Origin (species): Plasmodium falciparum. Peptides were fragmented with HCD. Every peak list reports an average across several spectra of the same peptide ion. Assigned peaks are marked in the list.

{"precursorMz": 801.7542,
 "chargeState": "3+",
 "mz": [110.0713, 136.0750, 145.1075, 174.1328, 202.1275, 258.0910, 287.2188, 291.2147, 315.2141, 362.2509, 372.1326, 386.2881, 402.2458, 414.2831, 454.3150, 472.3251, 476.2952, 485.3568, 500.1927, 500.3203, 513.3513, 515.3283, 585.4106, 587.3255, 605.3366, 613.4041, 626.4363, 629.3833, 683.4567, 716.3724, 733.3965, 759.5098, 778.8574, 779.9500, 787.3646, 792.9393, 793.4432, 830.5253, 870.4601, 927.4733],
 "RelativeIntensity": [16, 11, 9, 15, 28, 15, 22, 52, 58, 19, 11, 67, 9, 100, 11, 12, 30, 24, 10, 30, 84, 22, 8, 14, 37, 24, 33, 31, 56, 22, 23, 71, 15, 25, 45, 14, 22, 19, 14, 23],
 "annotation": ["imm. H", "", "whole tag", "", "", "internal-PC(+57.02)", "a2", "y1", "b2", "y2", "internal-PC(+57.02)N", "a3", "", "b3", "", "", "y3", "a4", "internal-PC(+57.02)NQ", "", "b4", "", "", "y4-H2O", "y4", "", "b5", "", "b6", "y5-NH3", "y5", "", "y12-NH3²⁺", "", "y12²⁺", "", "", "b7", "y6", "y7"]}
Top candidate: (+144.10)-GLVVLGFPC(+57.02)NQFGHQENAK(+144.10), probability 0.99
Chemical formula: C102[13C]6H167N29[15N]2O29S
Calculated monoisotopic mass: 2402.2409 Da
Intensity explained: 71%